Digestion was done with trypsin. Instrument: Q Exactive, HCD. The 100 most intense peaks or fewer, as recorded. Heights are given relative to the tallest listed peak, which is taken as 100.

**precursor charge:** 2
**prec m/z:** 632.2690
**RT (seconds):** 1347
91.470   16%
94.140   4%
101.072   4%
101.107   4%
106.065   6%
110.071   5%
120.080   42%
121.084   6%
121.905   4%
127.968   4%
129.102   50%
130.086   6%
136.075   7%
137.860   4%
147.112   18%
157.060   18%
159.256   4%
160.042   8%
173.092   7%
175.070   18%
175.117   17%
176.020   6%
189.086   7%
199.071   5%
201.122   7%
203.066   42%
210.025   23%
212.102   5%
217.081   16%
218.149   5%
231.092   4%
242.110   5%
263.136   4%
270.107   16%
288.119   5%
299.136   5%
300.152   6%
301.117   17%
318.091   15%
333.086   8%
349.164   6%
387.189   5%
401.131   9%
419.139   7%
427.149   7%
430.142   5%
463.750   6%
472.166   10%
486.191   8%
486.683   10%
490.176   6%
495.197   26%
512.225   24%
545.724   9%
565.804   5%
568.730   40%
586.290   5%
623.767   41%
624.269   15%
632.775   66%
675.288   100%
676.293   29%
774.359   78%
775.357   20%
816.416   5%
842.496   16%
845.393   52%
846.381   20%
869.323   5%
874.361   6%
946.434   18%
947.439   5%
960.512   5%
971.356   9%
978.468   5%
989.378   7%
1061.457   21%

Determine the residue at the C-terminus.
R, that is, arginine.

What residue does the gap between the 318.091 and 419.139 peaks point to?
Between the peaks lies a gap of 101.048, matching threonine (T), for which the residue mass is 101.048.

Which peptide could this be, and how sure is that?
SDDTAVYYCAR (firm, 99%)

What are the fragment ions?
175.117 (y1); 349.164 (y3); 512.225 (y4); 675.288 (y5); 774.359 (y6); 845.393 (y7); 946.434 (y8); 1061.457 (y9); 203.066 (b2); 318.091 (b3); 419.139 (b4); 490.176 (b5); 495.197 (y4-17); 401.131 (b4-18); 472.166 (b5-18); 175.070 (a2); 173.092 (int(TA)); 189.086 (int(DT-28)); 199.071 (int(DT-18)); 217.081 (int(DT)); 263.136 (int(VY)); 270.107 (int(DTA-18)); 288.119 (int(DTA)); 430.142 (int(YYC)); 136.075 (Y immonium); 676.293 (y5 M+1); 775.357 (y6 M+1); 947.439 (y8 M+1)